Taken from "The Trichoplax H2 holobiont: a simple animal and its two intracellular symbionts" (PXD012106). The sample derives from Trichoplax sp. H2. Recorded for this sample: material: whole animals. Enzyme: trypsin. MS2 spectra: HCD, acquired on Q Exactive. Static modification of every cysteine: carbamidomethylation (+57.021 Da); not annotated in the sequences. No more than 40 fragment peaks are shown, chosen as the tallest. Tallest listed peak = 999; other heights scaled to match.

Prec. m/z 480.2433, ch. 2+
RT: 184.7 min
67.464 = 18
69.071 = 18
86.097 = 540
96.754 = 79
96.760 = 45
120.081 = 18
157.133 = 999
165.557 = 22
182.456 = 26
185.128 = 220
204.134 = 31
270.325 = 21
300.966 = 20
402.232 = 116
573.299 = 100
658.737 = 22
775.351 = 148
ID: AISDGNPTGK [very likely, 90%]
Mods: none
Chemical formula: C39H66N12O16
Mass error: +0.1 ppm
Intensity explained: 88%
Cleavages seen: 4 of 9
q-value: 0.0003
Precursor neutral mass: 958.472 Da
Residues whose order the peaks leave open: A1-I2, S3-D4, G5-N6, P7-T8, G9-K10
Peak assignments:
67.464 = 18 <unknown>
69.071 = 18 <unknown>
86.097 = 540 <Imm-L/I>
96.754 = 79 <unknown>
96.760 = 45 <unknown>
120.081 = 18 <unknown>
157.133 = 999 <a2>
165.557 = 22 <unknown>
182.456 = 26 <unknown>
185.128 = 220 <b2>
204.134 = 31 <y2>
270.325 = 21 <unknown>
300.966 = 20 <unknown>
402.232 = 116 <y4>
573.299 = 100 <y6>
658.737 = 22 <unknown>
775.351 = 148 <y8>